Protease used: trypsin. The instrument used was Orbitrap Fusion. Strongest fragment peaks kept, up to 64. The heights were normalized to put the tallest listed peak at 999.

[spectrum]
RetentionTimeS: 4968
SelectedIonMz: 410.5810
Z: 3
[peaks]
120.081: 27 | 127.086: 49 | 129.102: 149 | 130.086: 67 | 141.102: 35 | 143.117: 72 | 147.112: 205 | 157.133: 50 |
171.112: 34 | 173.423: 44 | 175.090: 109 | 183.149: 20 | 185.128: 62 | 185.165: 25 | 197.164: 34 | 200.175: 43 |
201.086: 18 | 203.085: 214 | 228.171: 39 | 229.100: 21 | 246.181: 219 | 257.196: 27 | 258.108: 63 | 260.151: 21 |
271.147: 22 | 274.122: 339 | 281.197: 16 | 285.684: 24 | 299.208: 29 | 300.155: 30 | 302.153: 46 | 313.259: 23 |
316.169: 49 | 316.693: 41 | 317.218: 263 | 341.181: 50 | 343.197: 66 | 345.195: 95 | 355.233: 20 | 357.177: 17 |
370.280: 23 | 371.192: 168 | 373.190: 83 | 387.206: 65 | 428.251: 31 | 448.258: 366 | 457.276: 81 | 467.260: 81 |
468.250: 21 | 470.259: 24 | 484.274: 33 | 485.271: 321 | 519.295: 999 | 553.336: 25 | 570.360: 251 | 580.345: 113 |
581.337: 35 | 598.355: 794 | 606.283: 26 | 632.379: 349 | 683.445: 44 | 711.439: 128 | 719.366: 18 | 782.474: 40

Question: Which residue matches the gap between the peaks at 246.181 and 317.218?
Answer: A difference of 71.037 is observed; it matches alanine (A), residue mass 71.037.

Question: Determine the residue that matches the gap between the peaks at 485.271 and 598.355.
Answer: Peak-to-peak difference 113.084; matches leucine or isoleucine (L/I), residue mass 113.084.

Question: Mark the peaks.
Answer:
129.10: y1-H2O
130.09: y1-NH3
141.10: b3-H2O^2
143.12: internal VA-CO
147.11: y1
157.13: internal IA-CO
171.11: internal VA
175.09: internal AM-CO
185.13: internal IA
200.18: a2
201.09: internal AE
203.09: internal AM
228.17: b2
246.18: y2
258.11: internal AEG
260.15: y5^2
274.12: internal AMA
281.20: b3-H2O
299.21: b3
300.16: internal VAE
302.15: internal MAV
316.17: internal IAM
316.69: y6^2
317.22: y3
355.23: internal GLIA
357.18: internal VAEG
371.19: internal AEGL
373.19: internal AMAV
387.21: internal IAMA
428.25: b4
448.26: y4
457.28: a5
467.26: b5-H2O
485.27: b5
519.30: y5
570.36: a6
580.35: b6-H2O
598.36: b6
632.38: y6
683.45: a7
711.44: b7
782.47: b8

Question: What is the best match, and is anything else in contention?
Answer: KVAEGLIAMAVK (0.99)

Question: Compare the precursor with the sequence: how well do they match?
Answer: The calculated m/z comes out at 410.5811, for an error of -0.1 ppm.

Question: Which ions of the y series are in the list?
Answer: y1, y2, y3, y4, y5 and y6.

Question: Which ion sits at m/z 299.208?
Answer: m/z: 299.208 | Ion: b3 | Description: the first 3 residues (KVA), charge 1+